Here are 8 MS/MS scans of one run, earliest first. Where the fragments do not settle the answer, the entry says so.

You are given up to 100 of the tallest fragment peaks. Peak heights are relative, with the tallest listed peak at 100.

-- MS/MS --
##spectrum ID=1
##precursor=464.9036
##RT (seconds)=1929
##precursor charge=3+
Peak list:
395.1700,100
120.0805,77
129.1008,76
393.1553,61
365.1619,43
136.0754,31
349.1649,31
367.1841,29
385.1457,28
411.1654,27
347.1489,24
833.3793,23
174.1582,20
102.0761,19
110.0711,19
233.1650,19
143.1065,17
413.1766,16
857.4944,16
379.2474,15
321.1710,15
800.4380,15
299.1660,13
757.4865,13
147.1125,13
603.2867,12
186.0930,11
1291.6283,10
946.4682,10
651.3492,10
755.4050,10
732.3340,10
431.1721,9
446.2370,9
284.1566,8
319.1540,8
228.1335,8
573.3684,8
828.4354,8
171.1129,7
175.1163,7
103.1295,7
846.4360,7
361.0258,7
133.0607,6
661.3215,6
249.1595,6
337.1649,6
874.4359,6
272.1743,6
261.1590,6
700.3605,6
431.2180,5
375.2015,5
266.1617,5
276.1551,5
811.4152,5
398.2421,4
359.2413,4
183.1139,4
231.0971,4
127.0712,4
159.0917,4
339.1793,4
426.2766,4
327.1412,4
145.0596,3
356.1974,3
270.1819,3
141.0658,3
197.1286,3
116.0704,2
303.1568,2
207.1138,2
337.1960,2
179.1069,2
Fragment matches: y1 +K 147.1125 | y5 603.2867 | y6 +E 732.3340 | y7 +T 833.3793 | y8 +L 946.4682 | b2 +FL 261.1590 | b3 +N 375.2015 | b4 +A 446.2370 | b8 846.4360 | y1-H2O 129.1008 | y2-H2O 266.1617 | b8-H2O 828.4354 | a2 233.1650 | H immonium 110.0711 | F immonium 120.0805
Peptide call: FLNALTEGDFHK picked at isotope +1
Estimated confidence: 0.95
Not ruled out: none found
Elemental formula: C64H94N16O19 | Calculated monoisotopic mass: 1390.6881 Da | Intensity explained: 28% | Neutral mass: 1391.689 Da (M+1 peak)

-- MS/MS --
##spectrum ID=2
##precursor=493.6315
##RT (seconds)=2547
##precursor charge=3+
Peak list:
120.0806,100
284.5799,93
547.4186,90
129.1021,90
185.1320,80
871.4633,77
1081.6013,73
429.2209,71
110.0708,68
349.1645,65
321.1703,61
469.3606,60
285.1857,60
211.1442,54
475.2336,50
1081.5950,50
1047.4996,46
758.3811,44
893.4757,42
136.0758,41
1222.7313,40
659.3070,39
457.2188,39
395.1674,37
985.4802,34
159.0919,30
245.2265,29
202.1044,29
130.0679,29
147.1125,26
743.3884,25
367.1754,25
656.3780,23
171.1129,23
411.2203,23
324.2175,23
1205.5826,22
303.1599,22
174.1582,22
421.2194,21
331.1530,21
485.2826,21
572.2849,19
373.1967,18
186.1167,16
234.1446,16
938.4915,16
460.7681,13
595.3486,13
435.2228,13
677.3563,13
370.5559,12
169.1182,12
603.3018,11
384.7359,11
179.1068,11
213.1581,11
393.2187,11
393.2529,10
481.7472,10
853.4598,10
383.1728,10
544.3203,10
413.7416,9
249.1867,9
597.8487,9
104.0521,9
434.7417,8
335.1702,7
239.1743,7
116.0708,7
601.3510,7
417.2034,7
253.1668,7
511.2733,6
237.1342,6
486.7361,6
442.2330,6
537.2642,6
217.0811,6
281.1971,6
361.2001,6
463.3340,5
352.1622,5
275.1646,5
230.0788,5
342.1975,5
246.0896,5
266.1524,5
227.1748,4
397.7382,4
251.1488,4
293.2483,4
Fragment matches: y1 +K 147.1125 | y2 +S 234.1446 | y4 +NS 435.2228 | y5 +H 572.2849 | y6 +S 659.3070 | y7 +V 758.3811 | y8 +L 871.4633 | y10 +PI 1081.6013 | y11(2+) +L 597.8487 | b2 +IA 185.1320 | y1-H2O 129.1021 | y4-H2O 417.2034 | y8-H2O 853.4598 | H immonium 110.0708
Peptide call: IAVLPILVSHNSSK picked at isotope +1
Estimated confidence: 0.99
Not ruled out: none found
Elemental formula: C67H116N18O19 | Calculated monoisotopic mass: 1476.8664 Da | Intensity explained: 24% | Neutral mass: 1477.873 Da (M+1 peak)

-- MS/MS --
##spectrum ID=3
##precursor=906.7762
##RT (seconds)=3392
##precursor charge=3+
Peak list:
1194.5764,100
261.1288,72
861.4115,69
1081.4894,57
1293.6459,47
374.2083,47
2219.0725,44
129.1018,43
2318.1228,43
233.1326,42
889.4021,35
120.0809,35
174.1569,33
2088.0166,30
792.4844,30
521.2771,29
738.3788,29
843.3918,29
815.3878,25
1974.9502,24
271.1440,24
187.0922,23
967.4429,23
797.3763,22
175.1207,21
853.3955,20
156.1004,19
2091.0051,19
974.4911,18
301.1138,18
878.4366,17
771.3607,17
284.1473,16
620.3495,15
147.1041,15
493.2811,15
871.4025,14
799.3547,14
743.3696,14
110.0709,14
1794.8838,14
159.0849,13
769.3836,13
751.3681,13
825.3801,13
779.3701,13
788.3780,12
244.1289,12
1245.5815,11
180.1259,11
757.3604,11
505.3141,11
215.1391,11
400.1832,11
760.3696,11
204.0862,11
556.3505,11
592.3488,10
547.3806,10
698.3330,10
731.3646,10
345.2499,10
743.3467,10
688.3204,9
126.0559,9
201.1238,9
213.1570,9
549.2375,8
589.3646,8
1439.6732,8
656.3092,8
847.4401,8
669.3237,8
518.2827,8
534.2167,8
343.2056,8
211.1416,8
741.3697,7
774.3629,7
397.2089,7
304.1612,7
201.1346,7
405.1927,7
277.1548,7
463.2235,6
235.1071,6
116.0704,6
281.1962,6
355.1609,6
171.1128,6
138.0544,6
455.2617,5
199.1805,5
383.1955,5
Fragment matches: y1 +R 175.1207 | y2 +E 304.1612 | y7 861.4115 | y8 +I 974.4911 | y17 1974.9502 | y18 +L 2088.0166 | y19 +M 2219.0725 | y20 +V 2318.1228 | b3 +GEN 301.1138 | b4 +V 400.1832 | b7 +VML 743.3696 | y7-H2O 843.3918 | y13-NH3(2+) 779.3701 | b14-H2O(2+) 741.3697
Peptide call: GENVVMLGEVDIDKEDIPLESMER picked at isotope +1
Estimated confidence: 0.80
Not ruled out: other (0.20)
Neutral mass: 2717.307 Da (M+1 peak)

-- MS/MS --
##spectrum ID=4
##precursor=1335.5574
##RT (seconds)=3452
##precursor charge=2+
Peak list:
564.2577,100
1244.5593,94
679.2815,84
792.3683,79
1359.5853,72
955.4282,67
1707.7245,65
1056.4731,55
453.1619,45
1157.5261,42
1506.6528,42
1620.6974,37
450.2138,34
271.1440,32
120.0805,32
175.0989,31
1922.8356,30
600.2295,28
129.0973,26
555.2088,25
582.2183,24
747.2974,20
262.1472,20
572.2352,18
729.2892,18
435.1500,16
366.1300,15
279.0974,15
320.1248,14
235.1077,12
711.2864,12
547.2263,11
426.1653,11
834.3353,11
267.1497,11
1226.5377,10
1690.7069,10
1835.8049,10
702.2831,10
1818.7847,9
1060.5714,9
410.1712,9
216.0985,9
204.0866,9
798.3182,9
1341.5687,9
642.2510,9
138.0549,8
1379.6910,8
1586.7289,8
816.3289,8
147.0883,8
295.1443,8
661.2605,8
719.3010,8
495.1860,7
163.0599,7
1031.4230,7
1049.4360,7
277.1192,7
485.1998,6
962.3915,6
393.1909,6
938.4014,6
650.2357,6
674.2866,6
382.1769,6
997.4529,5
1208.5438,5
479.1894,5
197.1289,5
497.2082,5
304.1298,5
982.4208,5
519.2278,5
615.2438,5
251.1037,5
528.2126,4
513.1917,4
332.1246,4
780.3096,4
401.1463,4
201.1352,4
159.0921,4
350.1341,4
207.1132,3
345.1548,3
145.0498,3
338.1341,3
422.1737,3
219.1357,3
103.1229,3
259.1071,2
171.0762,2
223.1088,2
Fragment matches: y2 +SR 262.1472 | y3 +M 393.1909 | y4 +G 450.2138 | y5 +N 564.2577 | y6 +D 679.2815 | y7 +L 792.3683 | y8 +Y 955.4282 | y9 +T 1056.4731 | y10 +T 1157.5261 | y11 +S 1244.5593 | y12 +D 1359.5853 | y13 +F 1506.6528 | y14 +N 1620.6974 | y15 +S 1707.7245 | y16 +Q 1835.8049 | y17 +S 1922.8356 | b3 +SSY 338.1341 | b4 +D 453.1619 | b5 +F 600.2295 | b6 +F 747.2974 | b7 +S 834.3353 | b8 +Q 962.3915 | y5-NH3 547.2263 | y8-NH3 938.4014 | y11-H2O 1226.5377 | y12-H2O 1341.5687 | y15-NH3 1690.7069 | b3-H2O 320.1248 | b4-H2O 435.1500 | b5-H2O 582.2183 | b6-H2O 729.2892 | b7-H2O 816.3289 | b9-H2O 1031.4230 | a5 572.2352 | a6 719.3010 | int(FS-CO) 207.1132 | int(SQ) 216.0985 | int(SY-CO) 223.1088 | int(FS) 235.1077 | int(SY) 251.1037 | int(FF-CO) 267.1497 | int(YD) 279.0974 | int(FF) 295.1443 | int(FDS-H2O) 332.1246 | int(FDS) 350.1341 | int(SYD) 366.1300 | int(FFS) 382.1769 | int(DFF) 410.1712 | int(YDF) 426.1653 | F immonium 120.0805
Peptide call: SSYDFFSQSNFDSTTYLDNGMSR picked at isotope +1
Estimated confidence: 0.99
Not ruled out: none found
Elemental formula: C115H161N29O43S | Calculated monoisotopic mass: 2668.1024 Da | Intensity explained: 78% | Neutral mass: 2669.100 Da (M+1 peak)

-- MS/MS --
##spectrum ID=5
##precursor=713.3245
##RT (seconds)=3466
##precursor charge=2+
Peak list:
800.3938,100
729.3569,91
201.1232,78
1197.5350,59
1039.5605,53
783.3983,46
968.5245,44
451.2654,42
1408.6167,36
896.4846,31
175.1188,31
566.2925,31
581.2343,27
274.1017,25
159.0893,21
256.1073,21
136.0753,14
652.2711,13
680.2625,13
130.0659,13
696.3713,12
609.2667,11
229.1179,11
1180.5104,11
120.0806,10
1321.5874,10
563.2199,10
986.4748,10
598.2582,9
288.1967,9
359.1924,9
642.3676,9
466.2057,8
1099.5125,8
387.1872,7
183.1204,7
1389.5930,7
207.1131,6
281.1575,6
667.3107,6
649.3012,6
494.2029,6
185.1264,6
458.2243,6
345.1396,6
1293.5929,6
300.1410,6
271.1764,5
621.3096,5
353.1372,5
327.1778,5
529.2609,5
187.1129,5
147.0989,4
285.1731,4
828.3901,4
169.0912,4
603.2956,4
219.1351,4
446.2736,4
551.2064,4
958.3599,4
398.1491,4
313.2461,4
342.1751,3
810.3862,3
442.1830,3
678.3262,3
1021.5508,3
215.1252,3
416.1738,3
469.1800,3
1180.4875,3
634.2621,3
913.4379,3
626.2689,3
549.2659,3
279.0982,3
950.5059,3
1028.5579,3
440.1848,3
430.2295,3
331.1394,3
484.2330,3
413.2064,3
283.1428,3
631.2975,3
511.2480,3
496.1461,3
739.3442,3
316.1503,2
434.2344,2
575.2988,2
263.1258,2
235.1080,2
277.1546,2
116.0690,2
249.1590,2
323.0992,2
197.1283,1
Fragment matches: y1 +R 175.1188 | y3 +YL 451.2654 | y4 +D 566.2925 | y5 +Y 729.3569 | y6 +A 800.3938 | y7 +W 986.4748 | y9 +N[Ammonia-loss]N 1197.5350 | b2 +DL 229.1179 | y2-NH3 271.1764 | y3-NH3 434.2344 | y4-NH3 549.2659 | y9-NH3 1180.5104 | y10-NH3 1293.5929 | b6-NH3 680.2625 | b8-NH3 958.3599 | a2 201.1232 | int(AY-CO) 207.1131 | int(AY) 235.1080 | int(YL-CO) 249.1590 | int(YL) 277.1546 | int(YD) 279.0982 | int(N[Ammonia-loss]NW) 398.1491 | int(N[Ammonia-loss]NWA) 469.1800 | Y immonium 136.0753 | W immonium 159.0893
Peptide call: DLN[Ammonia-loss]NWAYDYLR
Estimated confidence: 0.35
Not ruled out: DLNN[Ammonia-loss]WAYDYLR (0.35); other (0.30)
Neutral mass: 1424.634 Da

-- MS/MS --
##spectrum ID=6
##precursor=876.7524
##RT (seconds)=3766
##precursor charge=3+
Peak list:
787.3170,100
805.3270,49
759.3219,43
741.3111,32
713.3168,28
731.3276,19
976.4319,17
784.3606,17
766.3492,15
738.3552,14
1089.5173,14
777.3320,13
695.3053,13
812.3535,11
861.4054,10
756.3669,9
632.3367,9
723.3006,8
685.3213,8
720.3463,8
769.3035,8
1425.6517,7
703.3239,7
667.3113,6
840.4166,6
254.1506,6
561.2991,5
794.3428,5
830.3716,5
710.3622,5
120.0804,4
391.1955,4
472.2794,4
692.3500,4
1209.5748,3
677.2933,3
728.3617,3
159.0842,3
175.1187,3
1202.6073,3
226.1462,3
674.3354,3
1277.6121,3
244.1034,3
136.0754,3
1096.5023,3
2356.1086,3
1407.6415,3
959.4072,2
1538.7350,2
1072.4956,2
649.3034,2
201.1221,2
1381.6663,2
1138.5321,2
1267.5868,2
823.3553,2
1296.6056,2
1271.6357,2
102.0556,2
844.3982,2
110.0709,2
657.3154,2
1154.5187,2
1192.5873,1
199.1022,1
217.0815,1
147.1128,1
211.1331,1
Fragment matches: y1 +R 175.1187 | y3 +SE 391.1955 | y5 +GI 561.2991 | y6 +A 632.3367 | y8 +ND 861.4054 | y9 +D 976.4319 | y10 +L 1089.5173 | y11 +I 1202.6073 | y21 2356.1086 | b7 731.3276 | b8 +L 844.3982 | b10 +HD 1096.5023 | b11 +L 1209.5748 | b12 +S 1296.6056 | b13 +E 1425.6517 | b14 +I 1538.7350 | y9-NH3 959.4072 | y10-NH3 1072.4956 | y12-H2O(2+) 657.3154 | b3-H2O 254.1506 | b13-H2O 1407.6415 | a7 703.3239 | E immonium 102.0556 | H immonium 110.0709
Peptide call: ASLNEESLHDLSEILDNDAGISER picked at isotope +1
Estimated confidence: 0.99
Not ruled out: none found
Elemental formula: C108H175N31O45 | Calculated monoisotopic mass: 2626.2358 Da | Intensity explained: 22% | Neutral mass: 2627.235 Da (M+1 peak)

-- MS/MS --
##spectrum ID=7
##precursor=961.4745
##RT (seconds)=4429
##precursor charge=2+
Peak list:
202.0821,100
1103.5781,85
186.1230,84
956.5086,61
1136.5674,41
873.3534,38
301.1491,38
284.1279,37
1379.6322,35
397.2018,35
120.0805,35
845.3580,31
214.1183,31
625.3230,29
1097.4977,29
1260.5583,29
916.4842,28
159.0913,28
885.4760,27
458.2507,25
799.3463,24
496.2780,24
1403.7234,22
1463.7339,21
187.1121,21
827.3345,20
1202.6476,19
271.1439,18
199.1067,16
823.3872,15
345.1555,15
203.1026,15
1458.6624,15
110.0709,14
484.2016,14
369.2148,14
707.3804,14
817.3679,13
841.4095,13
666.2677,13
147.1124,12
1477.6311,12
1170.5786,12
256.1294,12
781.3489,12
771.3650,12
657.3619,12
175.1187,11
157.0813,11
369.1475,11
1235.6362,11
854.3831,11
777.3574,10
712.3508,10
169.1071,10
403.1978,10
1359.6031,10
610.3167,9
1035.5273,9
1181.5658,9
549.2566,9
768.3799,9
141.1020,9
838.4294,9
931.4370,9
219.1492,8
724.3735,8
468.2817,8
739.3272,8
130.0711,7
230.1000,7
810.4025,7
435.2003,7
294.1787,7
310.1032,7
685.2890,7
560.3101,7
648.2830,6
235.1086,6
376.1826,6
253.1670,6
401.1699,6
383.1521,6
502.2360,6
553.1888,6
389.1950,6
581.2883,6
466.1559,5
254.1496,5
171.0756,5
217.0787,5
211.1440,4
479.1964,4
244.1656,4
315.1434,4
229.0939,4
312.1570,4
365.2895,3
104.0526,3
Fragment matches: y1 +R 175.1187 | y5 560.3101 | y6 +F 707.3804 | y9 +DNV 1035.5273 | y10 +T 1136.5674 | y11 +V 1235.6362 | b3 +TGW 345.1555 | F immonium 120.0805 | W immonium 159.0913
Peptide call: TGWLN[Deamidated]NVTDNVFSALNR
Estimated confidence: 0.35
Not ruled out: TGWLNN[Deamidated]VTDNVFSALNR (0.15); TGWLNNVTDNVFSALNR picked at isotope +1 (0.15); other (0.35)
Neutral mass: 1920.934 Da

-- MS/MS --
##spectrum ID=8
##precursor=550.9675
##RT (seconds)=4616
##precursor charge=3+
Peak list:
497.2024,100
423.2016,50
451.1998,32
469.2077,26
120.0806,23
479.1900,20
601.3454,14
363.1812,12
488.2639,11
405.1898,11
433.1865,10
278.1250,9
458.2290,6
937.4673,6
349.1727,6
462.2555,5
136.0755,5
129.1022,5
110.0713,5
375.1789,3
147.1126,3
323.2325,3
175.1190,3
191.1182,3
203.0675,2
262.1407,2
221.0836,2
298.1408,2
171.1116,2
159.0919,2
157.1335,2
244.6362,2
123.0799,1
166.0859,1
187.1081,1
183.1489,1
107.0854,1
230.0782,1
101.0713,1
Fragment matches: y1 +K 147.1126 | y2 +D 262.1407 | y3 +S 349.1727 | y4 +I 462.2555 | y8 937.4673 | b2 +[Delta:H(2)C(2)]-HN 278.1250 | b3 +P 375.1789 | b4 +L 488.2639 | b4(2+) 244.6362 | b5 +I 601.3454 | y1-H2O 129.1022 | y3-H2O(2+) 166.0859 | H immonium 110.0713 | F immonium 120.0806
Peptide call: [Delta:H(2)C(2)]-HNPLILFDNVISDK
Estimated confidence: 0.90
Not ruled out: none found
Calculated monoisotopic mass: 1649.8777 Da | Intensity explained: 24% | Neutral mass: 1649.881 Da

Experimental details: The protease used was trypsin.